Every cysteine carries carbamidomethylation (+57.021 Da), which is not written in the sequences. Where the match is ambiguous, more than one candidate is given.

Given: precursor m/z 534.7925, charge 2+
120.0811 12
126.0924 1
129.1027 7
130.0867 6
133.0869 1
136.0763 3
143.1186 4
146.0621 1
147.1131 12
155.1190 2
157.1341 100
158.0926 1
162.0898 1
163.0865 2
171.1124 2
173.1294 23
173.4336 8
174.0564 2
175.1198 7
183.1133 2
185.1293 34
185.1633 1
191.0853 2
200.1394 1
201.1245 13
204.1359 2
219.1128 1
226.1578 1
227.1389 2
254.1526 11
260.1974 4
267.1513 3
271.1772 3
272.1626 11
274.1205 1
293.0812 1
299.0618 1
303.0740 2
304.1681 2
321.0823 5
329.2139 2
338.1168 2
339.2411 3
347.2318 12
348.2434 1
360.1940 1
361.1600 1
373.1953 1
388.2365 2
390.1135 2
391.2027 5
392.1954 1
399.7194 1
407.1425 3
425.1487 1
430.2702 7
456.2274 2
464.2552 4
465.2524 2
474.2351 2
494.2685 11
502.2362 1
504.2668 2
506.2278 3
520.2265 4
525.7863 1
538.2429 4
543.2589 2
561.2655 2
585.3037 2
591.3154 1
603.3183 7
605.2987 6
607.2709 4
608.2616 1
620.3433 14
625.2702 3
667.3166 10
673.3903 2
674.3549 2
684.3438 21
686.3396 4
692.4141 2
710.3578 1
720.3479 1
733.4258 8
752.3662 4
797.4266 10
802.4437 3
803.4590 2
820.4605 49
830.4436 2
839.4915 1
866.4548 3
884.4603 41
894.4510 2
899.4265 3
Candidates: {"ALSLW(kyn)M(ox)SIK": 0.75, "ALSIW(kyn)M(ox)SIK": 0.10}
I/L variants: identical fragment masses.
Peak labels for the first candidate: 129.10 [y1-18], 130.09 [y1-17], 147.11 [y1], 157.13 [a2], 173.13 [int LS-28], 183.11 [int LS-18], 185.13 [b2], 201.12 [int LS], 254.15 [b3-18], 260.20 [y2], 272.16 [b3], 304.17 [int LW(kyn)], 338.12 [int W(kyn)M(ox)], 347.23 [y3], 391.20 [int SLW(kyn)], 407.14 [int W(kyn)M(ox)S-18], 425.15 [int W(kyn)M(ox)S], 430.27 [y4-64], 494.27 [y4], 525.79 [precursor-18^2], 620.34 [y5-64], 667.32 [y5-17], 684.34 [y5], 733.43 [y6-64], 797.43 [y6], 820.46 [y7-64], 866.45 [y7-18], 884.46 [y7]

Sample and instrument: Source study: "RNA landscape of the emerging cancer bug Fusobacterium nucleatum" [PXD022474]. The sample originates from Fusobacterium nucleatum subsp. nucleatum ATCC 23726. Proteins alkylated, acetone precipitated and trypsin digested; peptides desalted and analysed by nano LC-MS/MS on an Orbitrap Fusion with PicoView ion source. Sample details: strain: ATCC 23726. The protease used was trypsin. Spectra were acquired by HCD fragmentation; the instrument was Orbitrap Fusion.